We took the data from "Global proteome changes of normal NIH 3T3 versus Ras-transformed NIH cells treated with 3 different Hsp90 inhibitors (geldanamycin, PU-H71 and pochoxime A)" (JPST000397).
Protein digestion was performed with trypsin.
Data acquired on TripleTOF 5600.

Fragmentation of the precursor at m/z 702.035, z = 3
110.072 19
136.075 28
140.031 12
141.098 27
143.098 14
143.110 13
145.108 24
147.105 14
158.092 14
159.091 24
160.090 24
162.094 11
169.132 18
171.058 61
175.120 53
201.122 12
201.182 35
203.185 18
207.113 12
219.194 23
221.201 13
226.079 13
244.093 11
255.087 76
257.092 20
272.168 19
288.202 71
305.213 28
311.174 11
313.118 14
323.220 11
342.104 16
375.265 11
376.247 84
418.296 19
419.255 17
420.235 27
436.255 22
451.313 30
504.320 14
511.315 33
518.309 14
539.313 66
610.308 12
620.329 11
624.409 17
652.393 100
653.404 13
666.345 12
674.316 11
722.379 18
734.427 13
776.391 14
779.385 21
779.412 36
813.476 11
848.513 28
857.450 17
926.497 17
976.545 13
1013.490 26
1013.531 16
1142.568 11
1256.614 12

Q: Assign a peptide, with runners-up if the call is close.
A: [iTRAQ8plex]-AYLPVNESFGFTADLR (99%)

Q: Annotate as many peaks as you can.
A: y1 at 175.120; y2 at 288.202; y6 at 722.379; y7 at 779.412; y9 at 1013.490; y10 at 1142.568; y11 at 1256.614; b1 at 376.247; b2 at 539.313; b3 at 652.393; b5 at 848.513; y1-NH3 at 158.092; a2 at 511.315; a3 at 624.409; PVNESF internal at 674.316; Imm-Y at 136.075; whole tag at 305.213